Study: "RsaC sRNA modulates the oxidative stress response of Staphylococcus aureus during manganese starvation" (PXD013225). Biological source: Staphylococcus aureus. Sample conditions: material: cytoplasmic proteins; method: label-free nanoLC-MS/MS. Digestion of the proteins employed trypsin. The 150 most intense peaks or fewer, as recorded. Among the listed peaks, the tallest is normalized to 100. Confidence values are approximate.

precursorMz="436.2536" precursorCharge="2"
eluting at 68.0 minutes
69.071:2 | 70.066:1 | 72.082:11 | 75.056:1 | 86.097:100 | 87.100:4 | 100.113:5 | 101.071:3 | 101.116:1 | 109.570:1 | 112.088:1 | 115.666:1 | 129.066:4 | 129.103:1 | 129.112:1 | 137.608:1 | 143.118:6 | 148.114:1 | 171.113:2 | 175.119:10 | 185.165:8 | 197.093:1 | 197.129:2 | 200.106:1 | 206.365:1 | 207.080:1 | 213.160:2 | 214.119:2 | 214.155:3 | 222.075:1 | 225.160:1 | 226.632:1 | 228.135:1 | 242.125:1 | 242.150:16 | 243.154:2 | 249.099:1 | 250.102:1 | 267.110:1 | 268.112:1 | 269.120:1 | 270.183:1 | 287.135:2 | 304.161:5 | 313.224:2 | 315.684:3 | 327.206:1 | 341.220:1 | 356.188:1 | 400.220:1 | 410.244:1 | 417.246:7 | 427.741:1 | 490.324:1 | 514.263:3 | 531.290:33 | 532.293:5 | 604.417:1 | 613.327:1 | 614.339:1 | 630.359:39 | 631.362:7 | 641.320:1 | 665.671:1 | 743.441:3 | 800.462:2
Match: AGIVNLER (99%)
Formula: C37H66N12O12; Protein match: Formate--tetrahydrofolate ligase (fhs, Q99TD2); Taxon: Staphylococcus aureus; Precursor neutral mass: 870.493 Da; Stretches of unproven order: none
Labelled peaks: 72.082 V immonium, 86.097 L/I immonium, 87.100 L/I immonium M+1, 101.071 a2, 112.088 R-NH3 immonium, 129.066 b2, 129.112 R immonium, 143.118 int GI-CO, 171.113 int GI, 175.119 y1, 185.165 int IV-CO, 213.160 int IV, 214.119 int VN, 214.155 a3, 228.135 int NL, 242.150 b3, 243.154 b3 M+1, 270.183 int GIV, 287.135 y2-NH3, 304.161 y2, 313.224 a4, 315.684 y5++, 327.206 int IVN, 341.220 b4, 400.220 y3-NH3, 417.246 y3, 427.741 precursor-NH3++, 514.263 y4-NH3, 531.290 y4, 532.293 y4 M+1, 613.327 y5-NH3, 630.359 y5, 631.362 y5 M+1, 743.441 y6, 800.462 y7